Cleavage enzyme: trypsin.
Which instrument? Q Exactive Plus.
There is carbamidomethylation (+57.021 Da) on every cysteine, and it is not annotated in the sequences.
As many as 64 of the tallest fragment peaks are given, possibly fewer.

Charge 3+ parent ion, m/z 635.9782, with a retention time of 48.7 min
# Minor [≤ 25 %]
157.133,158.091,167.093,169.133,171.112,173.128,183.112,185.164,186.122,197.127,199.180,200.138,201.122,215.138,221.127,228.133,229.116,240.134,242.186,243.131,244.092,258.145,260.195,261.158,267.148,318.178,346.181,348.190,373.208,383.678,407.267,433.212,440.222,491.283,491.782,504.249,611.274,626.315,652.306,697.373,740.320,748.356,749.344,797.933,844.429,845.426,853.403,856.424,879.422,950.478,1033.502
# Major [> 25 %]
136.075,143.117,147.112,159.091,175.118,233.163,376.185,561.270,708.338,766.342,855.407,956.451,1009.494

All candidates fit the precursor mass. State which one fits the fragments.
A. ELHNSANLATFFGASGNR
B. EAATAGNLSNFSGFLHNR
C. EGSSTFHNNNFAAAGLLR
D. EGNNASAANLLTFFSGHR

Option A. Matched b and y ions by option: 14 for A, 1 for B, 1 for C and 1 for D.

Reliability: secure
Matched peaks: 158.091 = y1-NH3, 175.118 = y1, 215.138 = a2, 243.131 = b2, 346.181 = y3, 383.678 = b7 2+, 433.212 = y4, 440.222 = b8 2+, 504.249 = y5, 561.270 = y6, 652.306 = b6, 708.338 = y7, 766.342 = b7, 855.407 = y8, 879.422 = b8, 956.451 = y9, 1033.502 = b10-H2O